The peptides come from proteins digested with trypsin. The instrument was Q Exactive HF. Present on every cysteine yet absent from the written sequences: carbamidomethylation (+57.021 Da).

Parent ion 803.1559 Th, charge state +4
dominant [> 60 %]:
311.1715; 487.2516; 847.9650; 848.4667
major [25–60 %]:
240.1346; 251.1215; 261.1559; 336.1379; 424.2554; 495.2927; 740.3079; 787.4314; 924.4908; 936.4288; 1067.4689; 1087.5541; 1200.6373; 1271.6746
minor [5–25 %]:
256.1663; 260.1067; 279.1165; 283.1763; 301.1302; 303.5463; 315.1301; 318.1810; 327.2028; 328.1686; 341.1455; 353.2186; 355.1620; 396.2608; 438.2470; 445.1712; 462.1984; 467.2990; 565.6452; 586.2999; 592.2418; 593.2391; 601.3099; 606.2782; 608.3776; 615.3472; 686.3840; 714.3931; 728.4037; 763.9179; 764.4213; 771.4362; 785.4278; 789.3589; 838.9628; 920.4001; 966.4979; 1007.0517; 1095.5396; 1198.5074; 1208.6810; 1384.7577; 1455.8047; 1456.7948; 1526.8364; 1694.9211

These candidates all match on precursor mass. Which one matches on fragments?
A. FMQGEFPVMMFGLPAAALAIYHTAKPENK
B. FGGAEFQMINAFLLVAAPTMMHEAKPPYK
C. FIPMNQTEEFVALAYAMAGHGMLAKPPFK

A, which is FMQGEFPVMMFGLPAAALAIYHTAKPENK. Compare the matched b and y ions: 23 for A, 1 for B and 1 for C.

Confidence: 0.99
Peak identities: y2 at 261.1559; y4 at 487.2516; y5 at 615.3472; y6 at 686.3840; y7 at 787.4314; y8 at 924.4908; y9 at 1087.5541; y10 at 1200.6373; y11 at 1271.6746; y12 at 1384.7577; y13 at 1455.8047; y13 2+ at 728.4037; y14 at 1526.8364; y14 2+ at 763.9179; y16 at 1694.9211; y16 2+ at 847.9650; y16 3+ at 565.6452; b2 at 279.1165; b5 at 593.2391; b6 at 740.3079; b8 at 936.4288; b9 at 1067.4689; b10 at 1198.5074; y16-H2O 2+ at 838.9628; a2 at 251.1215; internal PAA at 240.1346; internal AAL at 256.1663; internal MQ at 260.1067; internal YH at 301.1302; internal PAAA at 311.1715; internal QGE at 315.1301; internal FGL at 318.1810; internal AAAL at 327.2028; internal PVM at 328.1686; internal MFG at 336.1379; internal PEN at 341.1455; internal LPAA at 353.2186; internal PAAAL at 424.2554; internal HTAK at 438.2470; internal QGEF at 462.1984; internal PAAALA at 495.2927; internal PVMMF at 606.2782; y14 2+ M+1 at 764.4213; y16 2+ M+1 at 848.4667